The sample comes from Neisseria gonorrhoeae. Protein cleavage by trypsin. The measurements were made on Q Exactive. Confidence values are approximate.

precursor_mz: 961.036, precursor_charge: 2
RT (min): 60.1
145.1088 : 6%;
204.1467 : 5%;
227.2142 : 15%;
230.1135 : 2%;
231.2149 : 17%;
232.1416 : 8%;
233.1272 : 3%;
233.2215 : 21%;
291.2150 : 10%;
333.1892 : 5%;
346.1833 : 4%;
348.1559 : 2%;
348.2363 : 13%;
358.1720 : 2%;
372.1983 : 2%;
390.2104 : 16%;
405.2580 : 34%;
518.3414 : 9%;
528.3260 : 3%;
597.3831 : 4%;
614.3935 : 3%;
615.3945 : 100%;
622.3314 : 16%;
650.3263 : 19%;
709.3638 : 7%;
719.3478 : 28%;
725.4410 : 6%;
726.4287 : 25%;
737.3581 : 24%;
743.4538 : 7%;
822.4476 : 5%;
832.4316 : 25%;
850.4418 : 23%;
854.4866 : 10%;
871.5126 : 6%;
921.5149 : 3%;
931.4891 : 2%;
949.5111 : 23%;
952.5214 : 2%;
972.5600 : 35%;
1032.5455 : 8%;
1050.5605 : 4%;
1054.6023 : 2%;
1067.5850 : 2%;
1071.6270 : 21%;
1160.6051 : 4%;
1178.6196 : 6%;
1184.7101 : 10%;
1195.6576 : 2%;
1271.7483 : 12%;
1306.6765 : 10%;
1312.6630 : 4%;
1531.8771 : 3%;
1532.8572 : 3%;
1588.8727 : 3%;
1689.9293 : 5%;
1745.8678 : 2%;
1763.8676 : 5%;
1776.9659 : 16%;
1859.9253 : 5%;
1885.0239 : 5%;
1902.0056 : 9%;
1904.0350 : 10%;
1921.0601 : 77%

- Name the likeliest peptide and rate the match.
  [iTRAQ4plex]-STGPYSLVTQQPLGGK[iTRAQ4plex]
Confidence: secure, 99%

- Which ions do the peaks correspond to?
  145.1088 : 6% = whole tag;
204.1467 : 5% = a1;
227.2142 : 15% = none;
230.1135 : 2% = int. TQ;
231.2149 : 17% = none;
232.1416 : 8% = b1;
233.1272 : 3% = none;
233.2215 : 21% = none;
291.2150 : 10% = y1;
333.1892 : 5% = b2;
346.1833 : 4% = none;
348.1559 : 2% = int. PYS;
348.2363 : 13% = y2;
358.1720 : 2% = int. TQQ;
372.1983 : 2% = b3-H2O;
390.2104 : 16% = b3;
405.2580 : 34% = y3;
518.3414 : 9% = y4;
528.3260 : 3% = none;
597.3831 : 4% = none;
614.3935 : 3% = none;
615.3945 : 100% = y5;
622.3314 : 16% = a5;
650.3263 : 19% = b5;
709.3638 : 7% = a6;
719.3478 : 28% = b6-H2O;
725.4410 : 6% = none;
726.4287 : 25% = y6-NH3;
737.3581 : 24% = b6;
743.4538 : 7% = y6;
822.4476 : 5% = a7;
832.4316 : 25% = b7-H2O;
850.4418 : 23% = b7;
854.4866 : 10% = y7-NH3;
871.5126 : 6% = y7;
921.5149 : 3% = a8;
931.4891 : 2% = none;
949.5111 : 23% = b8;
952.5214 : 2% = p-NH3²⁺;
972.5600 : 35% = y8;
1032.5455 : 8% = b9-H2O;
1050.5605 : 4% = b9;
1054.6023 : 2% = y9-NH3;
1067.5850 : 2% = none;
1071.6270 : 21% = y9;
1160.6051 : 4% = b10-H2O;
1178.6196 : 6% = b10;
1184.7101 : 10% = y10;
1195.6576 : 2% = none;
1271.7483 : 12% = y11;
1306.6765 : 10% = b11;
1312.6630 : 4% = none;
1531.8771 : 3% = none;
1532.8572 : 3% = none;
1588.8727 : 3% = y14;
1689.9293 : 5% = y15;
1745.8678 : 2% = none;
1763.8676 : 5% = none;
1776.9659 : 16% = none;
1859.9253 : 5% = none;
1885.0239 : 5% = none;
1902.0056 : 9% = none;
1904.0350 : 10% = none;
1921.0601 : 77% = p